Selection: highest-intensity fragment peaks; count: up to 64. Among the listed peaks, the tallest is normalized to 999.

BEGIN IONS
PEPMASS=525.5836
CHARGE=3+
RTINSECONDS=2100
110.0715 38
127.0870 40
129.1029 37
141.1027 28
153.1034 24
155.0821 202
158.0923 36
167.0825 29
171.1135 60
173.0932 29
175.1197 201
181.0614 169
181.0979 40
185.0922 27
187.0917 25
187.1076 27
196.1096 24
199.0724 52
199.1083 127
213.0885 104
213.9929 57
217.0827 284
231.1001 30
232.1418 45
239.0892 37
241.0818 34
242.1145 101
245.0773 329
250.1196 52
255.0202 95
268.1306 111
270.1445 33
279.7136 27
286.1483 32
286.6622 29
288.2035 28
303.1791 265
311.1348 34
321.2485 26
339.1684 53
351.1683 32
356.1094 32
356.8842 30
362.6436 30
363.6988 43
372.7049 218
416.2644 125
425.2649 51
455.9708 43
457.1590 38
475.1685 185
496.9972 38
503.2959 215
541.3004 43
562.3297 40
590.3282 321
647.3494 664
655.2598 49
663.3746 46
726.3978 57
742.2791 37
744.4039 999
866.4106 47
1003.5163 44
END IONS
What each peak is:
  127.09 internal PG-CO
  155.08 internal PG
  158.09 y1-NH3
  171.11 internal TP-CO
  175.12 y1
  181.10 internal TP-H2O
  199.11 internal TP
  213.09 internal ET-H2O
  217.08 a2
  231.10 internal ET
  232.14 y2
  242.11 internal PGS
  245.08 b2
  286.66 y6-H2O²⁺
  303.18 y3
  356.11 b3-H2O
  363.70 y8-H2O²⁺
  372.70 y8²⁺
  416.26 y4
  457.16 b4-H2O
  475.17 b4
  503.30 y5
  590.33 y6
  647.35 y7
  655.26 b6-H2O
  726.40 y8-H2O
  744.40 y8
  1003.52 y11
Suggested sequence: DEETPTSAPGSSLAGR
Certainty: confident, 99%
Mods: none; Calculated monoisotopic mass: 1573.7220 Da; Precursor error: +4.4 ppm; Matched intensity: 76%; Cleavages seen: 11 of 15; Precursor neutral mass: 1573.729 Da; Order not shown by the fragments: D1-E2, E3-T4, T6-A8

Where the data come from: Sample origin: Homo sapiens. Fragment ions were generated by HCD.